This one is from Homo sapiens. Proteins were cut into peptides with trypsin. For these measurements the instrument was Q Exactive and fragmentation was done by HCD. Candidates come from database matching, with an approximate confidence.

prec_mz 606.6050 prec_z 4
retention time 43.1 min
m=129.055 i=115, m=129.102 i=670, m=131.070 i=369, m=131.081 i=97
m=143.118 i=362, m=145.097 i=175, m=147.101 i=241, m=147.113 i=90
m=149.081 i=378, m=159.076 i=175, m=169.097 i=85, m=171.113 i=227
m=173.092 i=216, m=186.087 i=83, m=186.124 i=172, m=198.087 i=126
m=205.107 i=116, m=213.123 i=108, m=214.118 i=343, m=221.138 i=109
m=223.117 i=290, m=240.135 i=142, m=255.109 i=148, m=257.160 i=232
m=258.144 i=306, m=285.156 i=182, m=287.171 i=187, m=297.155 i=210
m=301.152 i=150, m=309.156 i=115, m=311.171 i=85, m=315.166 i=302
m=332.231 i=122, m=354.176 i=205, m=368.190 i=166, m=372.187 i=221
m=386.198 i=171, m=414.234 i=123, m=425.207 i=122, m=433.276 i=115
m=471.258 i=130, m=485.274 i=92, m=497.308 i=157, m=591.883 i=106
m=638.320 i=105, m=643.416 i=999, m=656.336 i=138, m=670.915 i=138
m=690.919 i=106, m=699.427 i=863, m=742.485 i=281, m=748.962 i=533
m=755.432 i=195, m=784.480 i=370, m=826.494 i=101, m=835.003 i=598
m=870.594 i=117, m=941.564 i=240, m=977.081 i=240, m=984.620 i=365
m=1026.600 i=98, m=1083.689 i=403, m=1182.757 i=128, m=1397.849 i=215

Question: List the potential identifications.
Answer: GGVSAVAGGVTAVGSAVVNKVPLTGKK
Match confidence: secure
Alternatives: none close

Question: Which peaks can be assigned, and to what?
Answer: 129.102 = y1-H2O, 131.081 = internal-SA-CO, 143.118 = internal-AV-CO, 145.097 = y4+++, 147.113 = y1, 159.076 = internal-SA, 171.113 = internal-AV, 173.092 = internal-TA, 186.087 = internal-AGG, 186.124 = a3, 214.118 = b3, 240.135 = internal-VSA-H2O, 258.144 = internal-VSA, 285.156 = internal-VAGG, 287.171 = internal-TGK, 301.152 = b4, 315.166 = internal-GVSA, 332.231 = y3, 354.176 = b5-H2O, 372.187 = b5, 433.276 = y4, 471.258 = b6, 497.308 = internal-PLTGK, 591.883 = y11++, 638.320 = b9-H2O, 643.416 = y6, 656.336 = b9, 670.915 = y13++, 690.919 = y14-NH3++, 699.427 = y14++, 742.485 = y7, 748.962 = y15++, 784.480 = y16++, 826.494 = y17-NH3++, 835.003 = y17++, 941.564 = y20++, 977.081 = y21++, 984.620 = y9, 1026.600 = y22++, 1083.689 = y10, 1182.757 = y11, 1397.849 = y14

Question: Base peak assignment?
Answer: m/z 643.416: y6, the last 6 residues (PLTGKK), charge 1+.

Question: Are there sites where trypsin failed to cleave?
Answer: Cleavage did not occur after K20 and K26; the total is 2.

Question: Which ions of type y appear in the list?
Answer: y1, y3, y4, y6, y7, y9, y10, y11, y13, y14, y15, y16, y17, y20, y21 and y22.

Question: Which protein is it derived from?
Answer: Transmembrane protein 263 (TMEM263, Q8WUH6), residues 85 to 111.